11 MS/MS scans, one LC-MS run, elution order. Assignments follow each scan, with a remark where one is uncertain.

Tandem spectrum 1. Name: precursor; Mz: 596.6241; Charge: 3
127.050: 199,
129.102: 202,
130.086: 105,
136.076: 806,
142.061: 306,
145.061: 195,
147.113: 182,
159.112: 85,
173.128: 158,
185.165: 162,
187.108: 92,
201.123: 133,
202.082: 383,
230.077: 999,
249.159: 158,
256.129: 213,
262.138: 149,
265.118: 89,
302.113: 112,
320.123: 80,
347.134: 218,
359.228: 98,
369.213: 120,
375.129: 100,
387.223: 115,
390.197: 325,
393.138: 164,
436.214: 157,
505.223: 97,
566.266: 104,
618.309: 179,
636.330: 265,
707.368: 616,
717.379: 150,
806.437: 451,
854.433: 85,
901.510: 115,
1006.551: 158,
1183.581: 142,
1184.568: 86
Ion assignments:
- 129.102: y1-H2O
- 130.086: y1-NH3
- 136.076: Imm-Y
- 145.061: a1
- 147.113: y1
- 173.128: internal-VT-CO
- 201.123: internal-VT
- 202.082: a2
- 230.077: b2
- 262.138: y2
- 375.129: b3-H2O
- 390.197: y4
- 393.138: b3
- 505.223: y5
- 618.309: y6
- 717.379: y7
- 854.433: y8
- 1183.581: y11
- 1184.568: y11 13C
Possible peptides:
1) (cam)-DGYIVTNNHVIDGADK (65%)
2) D(cam)GYIVTNNHVIDGADK (10%)

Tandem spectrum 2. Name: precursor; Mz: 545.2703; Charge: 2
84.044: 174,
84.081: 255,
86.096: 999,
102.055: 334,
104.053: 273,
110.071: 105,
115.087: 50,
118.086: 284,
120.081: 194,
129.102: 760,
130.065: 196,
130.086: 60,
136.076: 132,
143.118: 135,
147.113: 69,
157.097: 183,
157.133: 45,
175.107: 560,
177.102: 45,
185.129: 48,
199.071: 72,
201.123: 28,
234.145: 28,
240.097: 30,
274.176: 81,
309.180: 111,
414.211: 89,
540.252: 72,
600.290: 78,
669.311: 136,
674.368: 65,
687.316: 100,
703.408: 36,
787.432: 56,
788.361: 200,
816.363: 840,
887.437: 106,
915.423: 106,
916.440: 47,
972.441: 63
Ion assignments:
- 84.044: Imm-E-H2O
- 102.055: Imm-E
- 118.086: y1
- 157.097: y2-H2O
- 175.107: y2
- 274.176: y3
- 414.211: b3
- 600.290: b4
- 669.311: b5-H2O
- 687.316: b5
- 788.361: a6
- 816.363: b6
- 887.437: a7
- 915.423: b7
- 916.440: b7 13C
- 972.441: b8
Possible peptides:
1) (cam)-RAEWSEVGV (55%)
2) RAE(cam)WSEVGV (20%)

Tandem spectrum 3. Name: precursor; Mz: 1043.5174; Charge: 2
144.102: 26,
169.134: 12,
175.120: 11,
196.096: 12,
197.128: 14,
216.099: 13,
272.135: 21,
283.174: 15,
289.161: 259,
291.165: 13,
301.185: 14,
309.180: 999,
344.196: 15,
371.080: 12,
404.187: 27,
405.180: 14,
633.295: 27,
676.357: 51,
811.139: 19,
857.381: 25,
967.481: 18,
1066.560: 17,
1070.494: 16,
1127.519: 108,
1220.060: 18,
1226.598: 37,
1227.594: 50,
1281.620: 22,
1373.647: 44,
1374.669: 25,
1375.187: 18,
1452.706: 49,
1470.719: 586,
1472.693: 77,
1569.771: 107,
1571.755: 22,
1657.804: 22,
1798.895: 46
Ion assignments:
- 175.120: y1
- 216.099: b3
- 272.135: y2-NH3
- 289.161: y2
- 344.196: internal-PVF
- 404.187: y3
- 633.295: y6
- 857.381: y8
- 1070.494: y11
- 1127.519: y12
- 1226.598: y13
- 1227.594: y13 13C
- 1373.647: y14
- 1374.669: y14 13C
- 1472.693: y15
- 1569.771: y16
Possible peptides:
1) AGSITSPVFVGGGVSHGATN(deam)NR (98%)

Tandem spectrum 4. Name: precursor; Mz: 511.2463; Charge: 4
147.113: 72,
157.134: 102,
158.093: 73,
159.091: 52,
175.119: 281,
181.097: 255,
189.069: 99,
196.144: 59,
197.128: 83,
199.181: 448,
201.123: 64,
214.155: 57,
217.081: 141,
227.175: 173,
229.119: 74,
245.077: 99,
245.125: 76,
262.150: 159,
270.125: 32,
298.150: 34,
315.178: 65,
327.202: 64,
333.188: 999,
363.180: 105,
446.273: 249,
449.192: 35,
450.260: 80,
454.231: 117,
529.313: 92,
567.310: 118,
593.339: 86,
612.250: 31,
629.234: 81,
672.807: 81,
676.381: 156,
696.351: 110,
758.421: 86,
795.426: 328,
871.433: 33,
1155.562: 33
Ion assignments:
- 158.093: y1-NH3
- 175.119: y1
- 189.069: b1
- 245.125: y2-NH3
- 262.150: y2
- 315.178: y3-H2O
- 327.202: internal-PTK
- 333.188: y3
- 446.273: y4
- 593.339: y5
- 871.433: y7
- 1155.562: y9
Possible peptides:
1) (cam)-MGSPTKPMHFYDFLASR (55%)
2) MGSPTKPM(cam)HFYDFLASR (10%)

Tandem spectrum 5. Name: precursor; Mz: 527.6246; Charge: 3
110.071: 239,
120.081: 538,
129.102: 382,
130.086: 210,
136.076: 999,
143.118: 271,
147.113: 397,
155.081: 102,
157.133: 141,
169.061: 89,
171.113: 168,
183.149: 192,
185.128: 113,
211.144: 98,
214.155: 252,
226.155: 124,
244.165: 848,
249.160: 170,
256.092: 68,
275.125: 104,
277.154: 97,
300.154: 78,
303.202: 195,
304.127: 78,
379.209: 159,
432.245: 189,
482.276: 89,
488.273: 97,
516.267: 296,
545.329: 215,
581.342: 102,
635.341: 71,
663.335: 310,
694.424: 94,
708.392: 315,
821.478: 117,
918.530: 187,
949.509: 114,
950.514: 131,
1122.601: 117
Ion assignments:
- 110.071: Imm-H
- 120.081: Imm-F
- 129.102: y1-H2O
- 130.086: y1-NH3
- 136.076: Imm-Y
- 147.113: y1
- 157.133: a2
- 183.149: internal-PL-CO
- 185.128: b2
- 211.144: internal-PL
- 249.160: internal-LY-CO
- 277.154: internal-LY
- 300.154: internal-IEG
- 303.202: y3
- 379.209: b3
- 432.245: y4
- 488.273: a4
- 516.267: b4
- 545.329: y5
- 635.341: a5
- 663.335: b5
- 708.392: y6
- 821.478: y7
- 918.530: y8
Possible peptides:
1) ALH(cam)HFPLYIEGVK (40%)
2) (cam)-ALHHFPLYIEGVK (30%)

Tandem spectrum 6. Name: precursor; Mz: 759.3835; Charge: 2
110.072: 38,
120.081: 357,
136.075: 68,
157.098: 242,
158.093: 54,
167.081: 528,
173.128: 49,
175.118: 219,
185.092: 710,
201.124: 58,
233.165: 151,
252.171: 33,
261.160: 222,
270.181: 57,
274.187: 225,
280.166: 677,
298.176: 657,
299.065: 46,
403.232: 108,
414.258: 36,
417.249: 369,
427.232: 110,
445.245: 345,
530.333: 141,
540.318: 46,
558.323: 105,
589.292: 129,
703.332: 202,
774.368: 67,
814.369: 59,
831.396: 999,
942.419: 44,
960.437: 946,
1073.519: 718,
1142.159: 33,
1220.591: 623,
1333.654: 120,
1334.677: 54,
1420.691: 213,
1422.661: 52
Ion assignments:
- 120.081: Imm-F
- 157.098: a2
- 158.093: y1-NH3
- 167.081: b2-H2O
- 173.128: internal-SL-CO
- 175.118: y1
- 185.092: b2
- 201.124: internal-SL
- 233.165: internal-LF-CO
- 261.160: internal-LF
- 270.181: a3
- 274.187: y2
- 280.166: b3-H2O
- 298.176: b3
- 403.232: y3
- 417.249: a4
- 427.232: b4-H2O
- 445.245: b4
- 530.333: a5
- 540.318: b5-H2O
- 558.323: b5
- 589.292: y5
- 703.332: y6
- 774.368: y7
- 814.369: y8-NH3
- 831.396: y8
- 942.419: y9-H2O
- 960.437: y9
- 1073.519: y10
- 1220.591: y11
- 1333.654: y12
- 1334.677: y12 13C
- 1420.691: y13
Possible peptides:
1) PSLFLEGANGEEVR (99%)

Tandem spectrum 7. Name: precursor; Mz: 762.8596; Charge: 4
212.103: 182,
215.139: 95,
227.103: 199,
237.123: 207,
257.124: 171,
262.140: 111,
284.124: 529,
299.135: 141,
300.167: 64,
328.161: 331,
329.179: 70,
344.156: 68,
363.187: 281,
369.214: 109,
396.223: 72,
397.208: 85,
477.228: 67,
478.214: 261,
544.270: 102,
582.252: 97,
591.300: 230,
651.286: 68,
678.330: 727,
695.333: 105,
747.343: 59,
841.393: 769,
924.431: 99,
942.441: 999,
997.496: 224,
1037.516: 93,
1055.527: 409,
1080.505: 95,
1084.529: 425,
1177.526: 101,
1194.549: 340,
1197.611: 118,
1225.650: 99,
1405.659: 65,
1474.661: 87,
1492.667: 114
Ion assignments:
- 212.103: internal-NP
- 215.139: internal-LT
- 227.103: internal-PE
- 262.140: y2
- 284.124: internal-PEG
- 299.135: internal-PNS
- 329.179: b3
- 344.156: internal-TQN
- 363.187: y3
- 397.208: internal-PEGL
- 478.214: y4
- 582.252: internal-PNSPEG
- 591.300: y5
- 678.330: y6
- 841.393: y7
- 924.431: y8-H2O
- 942.441: y8
- 1037.516: y9-H2O
- 1055.527: y9
- 1492.667: b13-H2O
Possible peptides:
1) SLQNMTH(cam)STQNPNSPEGLLTYSLDTDK (20%)
2) SLQNM(cam)THSTQNPNSPEGLLTYSLDTDK (10%)

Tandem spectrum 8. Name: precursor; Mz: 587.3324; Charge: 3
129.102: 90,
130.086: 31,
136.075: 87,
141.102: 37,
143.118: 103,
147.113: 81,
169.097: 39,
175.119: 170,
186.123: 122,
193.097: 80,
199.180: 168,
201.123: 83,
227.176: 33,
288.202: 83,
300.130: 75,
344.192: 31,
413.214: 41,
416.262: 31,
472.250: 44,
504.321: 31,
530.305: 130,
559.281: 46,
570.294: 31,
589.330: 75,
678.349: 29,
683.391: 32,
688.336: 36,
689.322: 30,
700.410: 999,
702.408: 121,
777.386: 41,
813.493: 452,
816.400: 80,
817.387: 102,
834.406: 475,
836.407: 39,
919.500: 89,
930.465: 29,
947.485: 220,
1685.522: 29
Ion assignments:
- 175.119: y1
- 199.180: internal-II-CO
- 227.176: internal-II
- 288.202: y2
- 300.130: internal-GNQ
- 344.192: b3
- 413.214: internal-IGNQ
- 416.262: y3
- 472.250: b4
- 530.305: y4
- 559.281: b5
- 570.294: y5-NH3
- 688.336: b6-H2O
- 689.322: b6-NH3
- 700.410: y6
- 777.386: b7
- 813.493: y7
- 816.400: b8-H2O
- 817.387: b8-NH3
- 834.406: b8
- 919.500: a9
- 930.465: b9-NH3
- 947.485: b9
Possible peptides:
1) (cam)-SAKQSFAGIIIGNQIR (70%)

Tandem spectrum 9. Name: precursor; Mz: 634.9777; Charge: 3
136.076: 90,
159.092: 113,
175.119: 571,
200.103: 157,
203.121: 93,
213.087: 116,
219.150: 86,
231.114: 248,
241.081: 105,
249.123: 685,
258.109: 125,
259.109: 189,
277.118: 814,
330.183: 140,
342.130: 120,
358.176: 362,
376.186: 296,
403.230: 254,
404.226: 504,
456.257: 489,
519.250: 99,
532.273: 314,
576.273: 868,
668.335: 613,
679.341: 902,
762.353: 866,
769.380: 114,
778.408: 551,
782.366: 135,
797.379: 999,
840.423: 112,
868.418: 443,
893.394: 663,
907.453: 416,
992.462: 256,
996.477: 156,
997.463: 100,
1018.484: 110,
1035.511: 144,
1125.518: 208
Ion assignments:
- 175.119: y1
- 200.103: internal-AQ
- 213.087: internal-PD
- 249.123: internal-FE-CO
- 258.109: internal-QE
- 259.109: internal-FE-H2O
- 277.118: internal-FE
- 342.130: internal-EPD
- 358.176: internal-EVF-H2O
- 376.186: internal-EVF
- 403.230: y3
- 456.257: b3
- 532.273: y4
- 668.335: b5
- 679.341: y5
- 769.380: a6
- 778.408: y6
- 797.379: b6
- 840.423: a7
- 868.418: b7
- 907.453: y7
- 996.477: b8
- 1018.484: y8-NH3
- 1035.511: y8
- 1125.518: b9
Possible peptides:
1) (cam)-RIEPDEAQEVFELDR (60%)
2) RIE(cam)PDEAQEVFELDR (10%)

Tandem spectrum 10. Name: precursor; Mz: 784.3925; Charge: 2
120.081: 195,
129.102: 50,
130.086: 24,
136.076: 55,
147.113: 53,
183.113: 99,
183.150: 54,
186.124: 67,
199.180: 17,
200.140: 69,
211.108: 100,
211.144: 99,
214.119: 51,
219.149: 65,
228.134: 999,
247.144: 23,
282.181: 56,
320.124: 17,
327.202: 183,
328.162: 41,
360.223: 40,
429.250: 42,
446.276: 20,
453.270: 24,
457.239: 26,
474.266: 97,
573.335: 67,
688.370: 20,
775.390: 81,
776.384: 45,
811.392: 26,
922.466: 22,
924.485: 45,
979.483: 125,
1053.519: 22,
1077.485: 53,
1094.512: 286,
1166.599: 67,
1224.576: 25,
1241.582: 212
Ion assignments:
- 120.081: Imm-F
- 129.102: y1-H2O
- 130.086: y1-NH3
- 147.113: y1
- 186.124: internal-NV-CO
- 200.140: a2
- 211.108: b2-NH3
- 214.119: internal-NV
- 219.149: internal-VF-CO
- 228.134: b2
- 247.144: internal-VF
- 320.124: internal-FN(deam)G
- 327.202: b3
- 328.162: internal-VNN
- 360.223: y3
- 446.276: a4
- 457.239: b4-NH3
- 474.266: b4
- 573.335: y5
- 688.370: y6
- 775.390: y7
- 776.384: y7 13C
- 922.466: y8
- 979.483: y9
- 1077.485: b10-NH3
- 1094.512: b10
- 1241.582: y11
Possible peptides:
1) LNVFN(deam)GFSDVNNVK (90%)

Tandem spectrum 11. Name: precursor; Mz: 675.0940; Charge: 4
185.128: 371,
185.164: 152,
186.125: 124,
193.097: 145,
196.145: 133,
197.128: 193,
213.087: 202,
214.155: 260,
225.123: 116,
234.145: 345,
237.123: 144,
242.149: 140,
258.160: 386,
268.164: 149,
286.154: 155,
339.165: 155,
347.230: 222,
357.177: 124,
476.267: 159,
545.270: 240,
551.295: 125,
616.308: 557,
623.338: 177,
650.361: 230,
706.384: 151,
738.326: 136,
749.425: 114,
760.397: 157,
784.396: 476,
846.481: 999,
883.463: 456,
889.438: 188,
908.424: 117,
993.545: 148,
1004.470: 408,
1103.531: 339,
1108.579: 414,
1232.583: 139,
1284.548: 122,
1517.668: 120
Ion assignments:
- 214.155: a2
- 234.145: y2
- 242.149: b2
- 268.164: internal-PAV
- 347.230: y3
- 476.267: y4
- 623.338: y5
- 760.397: y6
- 784.396: b21+++
- 889.438: y7
- 1004.470: y8
- 1103.531: y9
- 1232.583: y10
- 1517.668: y13
Possible peptides:
1) (cam)-LAPDFKAPAVLGNNEVDEHFELSK (30%)

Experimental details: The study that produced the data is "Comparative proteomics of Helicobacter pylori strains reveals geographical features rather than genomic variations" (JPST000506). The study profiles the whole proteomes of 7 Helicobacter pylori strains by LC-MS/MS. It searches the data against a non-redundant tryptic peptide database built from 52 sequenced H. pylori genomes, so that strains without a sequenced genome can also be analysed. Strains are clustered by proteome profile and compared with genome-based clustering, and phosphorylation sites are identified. The sample: organism: Helicobacter pylori. Proteolytic enzyme: trypsin.